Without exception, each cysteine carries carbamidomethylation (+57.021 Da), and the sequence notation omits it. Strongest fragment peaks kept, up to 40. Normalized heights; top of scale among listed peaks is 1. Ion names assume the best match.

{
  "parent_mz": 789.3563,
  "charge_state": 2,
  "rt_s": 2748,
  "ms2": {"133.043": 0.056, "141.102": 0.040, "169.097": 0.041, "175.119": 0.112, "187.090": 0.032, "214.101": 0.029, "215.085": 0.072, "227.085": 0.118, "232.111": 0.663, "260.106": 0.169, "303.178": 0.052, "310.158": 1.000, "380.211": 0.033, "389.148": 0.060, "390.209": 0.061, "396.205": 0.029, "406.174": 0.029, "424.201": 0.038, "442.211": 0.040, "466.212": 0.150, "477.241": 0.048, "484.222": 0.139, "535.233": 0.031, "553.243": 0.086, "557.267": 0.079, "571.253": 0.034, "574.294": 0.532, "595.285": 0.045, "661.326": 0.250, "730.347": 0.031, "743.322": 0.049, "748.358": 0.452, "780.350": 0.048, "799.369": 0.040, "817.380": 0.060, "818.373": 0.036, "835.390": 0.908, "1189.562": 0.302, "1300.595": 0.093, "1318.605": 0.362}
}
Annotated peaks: 175.119 [y1], 303.178 [y2], 390.209 [y3], 477.241 [y4], 574.294 [y5], 661.326 [y6], 748.358 [y7], 835.390 [y8], 1189.562 [y9], 595.285 [y9^2], 1318.605 [y10], 260.106 [b2], 389.148 [b3], 743.322 [b4], 557.267 [y5-NH3], 730.347 [y7-H2O], 817.380 [y8-H2O], 1300.595 [y10-H2O], 133.043 [a1], 232.111 [a2], 780.350 [precursor-H2O^2], 424.201 [int K(+226.08)S-H2O], 442.211 [int K(+226.08)S], 466.212 [int EK(+226.08)-H2O], 484.222 [int EK(+226.08)], 553.243 [int EK(+226.08)S-H2O], 571.253 [int EK(+226.08)S]
Leading candidate: CVEK(+226.08)SSSPSSQR (confidence 90%)
PTMs: biotinylation on K4
Formula: C62H104N20O24S2
Monoisotopic mass: 1576.6974 Da
Precursor error: +0.4 ppm
Share of listed intensity explained: 76%
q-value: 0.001
Protein: Lamina-associated polypeptide 2, isoforms alpha/zeta (Tmpo, Q61033)
Protein positions: 285-296
Observed mass: 1576.698 Da

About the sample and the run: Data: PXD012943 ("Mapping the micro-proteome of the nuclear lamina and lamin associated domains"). Material from Mus musculus was analysed. Enzyme: trypsin. Acquisition details: instrument LTQ Orbitrap, fragmentation HCD.